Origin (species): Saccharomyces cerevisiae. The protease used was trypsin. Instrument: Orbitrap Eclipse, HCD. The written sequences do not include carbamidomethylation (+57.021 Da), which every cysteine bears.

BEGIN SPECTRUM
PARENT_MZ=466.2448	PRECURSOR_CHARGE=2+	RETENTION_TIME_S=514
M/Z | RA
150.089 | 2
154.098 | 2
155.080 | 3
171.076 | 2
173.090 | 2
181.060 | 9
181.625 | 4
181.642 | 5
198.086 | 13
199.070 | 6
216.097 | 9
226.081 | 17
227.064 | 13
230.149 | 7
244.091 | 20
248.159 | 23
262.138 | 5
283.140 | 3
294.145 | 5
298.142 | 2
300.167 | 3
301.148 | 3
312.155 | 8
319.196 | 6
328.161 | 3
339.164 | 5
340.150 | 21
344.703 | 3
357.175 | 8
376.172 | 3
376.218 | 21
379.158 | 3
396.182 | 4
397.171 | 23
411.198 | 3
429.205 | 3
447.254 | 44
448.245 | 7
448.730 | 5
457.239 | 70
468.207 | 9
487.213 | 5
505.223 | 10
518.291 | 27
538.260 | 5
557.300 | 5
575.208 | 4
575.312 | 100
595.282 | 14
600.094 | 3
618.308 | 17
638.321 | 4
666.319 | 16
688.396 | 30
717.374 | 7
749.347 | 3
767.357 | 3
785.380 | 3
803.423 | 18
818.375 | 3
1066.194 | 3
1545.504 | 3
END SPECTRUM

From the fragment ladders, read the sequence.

Precursor record: m/z 466.2448 | charge 2+ | neutral mass 930.475 Da.

From a start of water plus a proton (19.018), the y ions read from the C-terminal end:
y2 248.159: +229.141 = a mass that would fit K + T
y3 319.196: +71.037 = A
y4 376.218: +57.022 = G
y5 447.254: +71.036 = A
y6 518.291: +71.037 = A
y7 575.312: +57.021 = G
y8 688.396: +113.084 = L/I
y9 803.423: +115.027 = D
The gap from the last y ion to the whole peptide (MH+) is 128.06, which corresponds to Q

Here is the b series, read from the N-terminus and starting from a proton (1.007):
b2 244.091: +243.084 = a mass that would fit D + Q, or E + N, or G + W
b3 357.175: +113.084 = L/I
b ion 785.380: +428.205 = a stretch of undetermined residues
Subtract the last b ion from the whole peptide (MH+, less water): 128.09 = K

From b 785.380, y 248.159 and the neutral mass: 101.05 = T

Matched peptide: QDLGAAGATK. Calculated mass: 930.477 Da. Telling L from I takes more than these masses.

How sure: 0.99
Peak assignments:
| m/z | ion |
|---|---|
| 155.080 | internal AT-H2O |
| 173.090 | internal AT |
| 216.097 | a2 |
| 226.081 | b2-H2O |
| 227.064 | b2-NH3 |
| 230.149 | y2-H2O |
| 244.091 | b2 |
| 248.159 | y2 |
| 301.148 | internal AGAT |
| 319.196 | y3 |
| 339.164 | b3-H2O |
| 340.150 | b3-NH3 |
| 344.703 | y8(2+) |
| 357.175 | b3 |
| 376.218 | y4 |
| 396.182 | b4-H2O |
| 397.171 | b4-NH3 |
| 447.254 | y5 |
| 457.239 | prec-H2O(2+) |
| 468.207 | b5-NH3 |
| 518.291 | y6 |
| 538.260 | b6-H2O |
| 557.300 | y7-H2O |
| 575.312 | y7 |
| 595.282 | b7-H2O |
| 666.319 | b8-H2O |
| 688.396 | y8 |
| 785.380 | b9 |
| 803.423 | y9 |